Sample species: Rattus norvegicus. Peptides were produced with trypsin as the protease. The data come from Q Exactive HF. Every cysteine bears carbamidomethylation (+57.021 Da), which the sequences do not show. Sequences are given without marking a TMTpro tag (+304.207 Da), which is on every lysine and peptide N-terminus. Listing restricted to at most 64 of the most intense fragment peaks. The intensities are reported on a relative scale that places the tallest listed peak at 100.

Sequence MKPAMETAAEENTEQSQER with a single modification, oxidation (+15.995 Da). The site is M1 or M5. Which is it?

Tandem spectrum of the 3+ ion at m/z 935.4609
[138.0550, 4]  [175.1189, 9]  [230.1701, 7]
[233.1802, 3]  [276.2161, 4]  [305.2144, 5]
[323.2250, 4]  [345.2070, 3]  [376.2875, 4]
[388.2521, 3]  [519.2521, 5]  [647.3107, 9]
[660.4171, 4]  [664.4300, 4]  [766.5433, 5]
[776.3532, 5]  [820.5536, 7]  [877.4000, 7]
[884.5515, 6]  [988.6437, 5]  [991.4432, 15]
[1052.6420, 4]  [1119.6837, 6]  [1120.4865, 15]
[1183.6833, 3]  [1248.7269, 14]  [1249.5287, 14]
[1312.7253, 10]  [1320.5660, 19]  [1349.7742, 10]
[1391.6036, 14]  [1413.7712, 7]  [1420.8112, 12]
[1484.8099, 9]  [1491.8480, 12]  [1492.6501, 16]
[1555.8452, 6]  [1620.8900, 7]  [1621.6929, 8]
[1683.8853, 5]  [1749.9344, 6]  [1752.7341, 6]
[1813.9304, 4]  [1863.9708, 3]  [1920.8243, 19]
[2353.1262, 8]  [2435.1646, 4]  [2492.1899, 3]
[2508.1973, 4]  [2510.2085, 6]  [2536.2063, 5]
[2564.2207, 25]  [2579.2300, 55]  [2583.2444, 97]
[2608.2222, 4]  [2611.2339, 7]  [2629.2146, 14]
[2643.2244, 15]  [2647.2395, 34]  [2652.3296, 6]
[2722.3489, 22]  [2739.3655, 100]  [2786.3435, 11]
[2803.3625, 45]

A modification at M1 accounts for b2 at 884.5515, y17 at 1920.8243 and y18 at 2353.1262, whereas one at M5 does not. M[Oxidation]KPAMETAAEENTEQSQER, modified at M1.

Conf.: almost certain, 99%
Peaks accounted for:
y1: 175.1189
cleaved tag: 305.2144
y4: 519.2521
y5: 647.3107
y6: 776.3532
b2-CH4SO: 820.5536
y7: 877.4000
b2: 884.5515
b4-CH4SO: 988.6437
y8: 991.4432
b4: 1052.6420
b5-CH4SO: 1119.6837
y9: 1120.4865
b5: 1183.6833
b6-CH4SO: 1248.7269
y10: 1249.5287
b6: 1312.7253
y11: 1320.5660
b7-CH4SO: 1349.7742
y12: 1391.6036
b7: 1413.7712
b8-CH4SO: 1420.8112
b8: 1484.8099
b9-CH4SO: 1491.8480
y13: 1492.6501
b9: 1555.8452
b10-CH4SO: 1620.8900
y14: 1621.6929
b11-CH4SO: 1749.9344
y15: 1752.7341
b11: 1813.9304
b12-CH4SO: 1863.9708
y17: 1920.8243
y18: 2353.1262